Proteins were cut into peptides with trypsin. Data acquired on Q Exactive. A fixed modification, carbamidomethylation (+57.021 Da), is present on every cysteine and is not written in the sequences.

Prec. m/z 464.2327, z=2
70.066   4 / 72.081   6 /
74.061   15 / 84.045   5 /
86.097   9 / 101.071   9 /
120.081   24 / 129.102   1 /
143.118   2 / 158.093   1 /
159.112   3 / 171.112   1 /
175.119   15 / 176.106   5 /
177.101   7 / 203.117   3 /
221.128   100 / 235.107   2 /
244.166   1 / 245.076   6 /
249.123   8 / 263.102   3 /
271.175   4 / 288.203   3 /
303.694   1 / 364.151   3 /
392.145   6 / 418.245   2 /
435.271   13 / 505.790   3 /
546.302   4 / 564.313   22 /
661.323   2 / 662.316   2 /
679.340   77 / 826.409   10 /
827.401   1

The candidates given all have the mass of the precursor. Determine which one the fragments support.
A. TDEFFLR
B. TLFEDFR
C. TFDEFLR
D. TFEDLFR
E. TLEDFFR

Answer: C (TFDEFLR). Count the b and y ions that match: 4 for A, 2 for B, 8 for C, 5 for D and 2 for E.

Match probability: 99%
Labelled peaks: y1+ 175.12, y2+ 288.20, y3+ 435.27, y4+ 564.31, y5+ 679.34, y6+ 826.41, b2+ 249.12, b3+ 364.15, y1-NH3+ 158.09, y2-NH3+ 271.18, y3-NH3+ 418.25, y4-H2O+ 546.30, y5-H2O+ 661.32, y5-NH3+ 662.32, a1+ 74.06, a2+ 221.13, internal-FD-CO 235.11, internal-DE 245.08, internal-FD 263.10, internal-FDE 392.15, imm(E-H2O) 84.05, imm(L/I) 86.10, imm(F) 120.08